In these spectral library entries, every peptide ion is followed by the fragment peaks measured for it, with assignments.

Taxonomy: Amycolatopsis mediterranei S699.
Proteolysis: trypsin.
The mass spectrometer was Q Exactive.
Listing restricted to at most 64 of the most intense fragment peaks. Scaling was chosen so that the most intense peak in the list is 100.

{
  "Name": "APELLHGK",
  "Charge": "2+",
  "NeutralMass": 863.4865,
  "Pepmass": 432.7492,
  "peakList": {"70.066": [100, "imm. P"], "72.081": 30, "74.060": 14, "84.045": [8, "imm. E-H2O"], "84.081": [28, "imm. K-NH3"], "86.097": [64, "imm. L/I"], "87.045": 8, "88.039": 3, "89.060": 3, "98.984": 7, "101.071": 3, "101.107": [3, "imm. K"], "102.055": [7, "imm. E"], "110.071": [23, "imm. H"], "112.087": 3, "115.087": 15, "120.081": 8, "127.087": 4, "129.102": [37, "y1-H2O"], "130.086": [10, "y1-NH3"], "133.085": 6, "136.075": 10, "141.066": 3, "141.102": [22, "a2"], "143.081": 8, "143.117": 13, "147.113": [28, "y1"], "155.081": 22, "157.133": 4, "158.092": 6, "169.097": [11, "b2"], "171.113": 7, "175.119": 23, "178.053": 3, "185.128": 4, "186.087": 4, "197.128": 6, "199.108": [4, "internal PE-CO"], "204.134": [17, "y2"], "208.582": 10, "210.025": 8, "215.138": 3, "218.150": 4, "227.102": [12, "internal PE"], "246.155": 7, "251.150": [3, "internal LH"], "262.139": 28, "305.705": 9, "315.130": 7, "340.189": [3, "y6-NH3++"], "341.192": [15, "y3"], "388.225": [8, "y7-H2O++"], "397.232": [79, "y7++"], "402.244": 4, "414.239": 3, "454.278": [9, "y4"], "469.201": 9, "513.350": 19, "567.362": [18, "y5"], "582.285": 4, "610.404": 14, "678.393": [7, "y6-H2O"], "696.399": [27, "y6"], "793.447": [3, "y7"]}
}
ID confidence: confident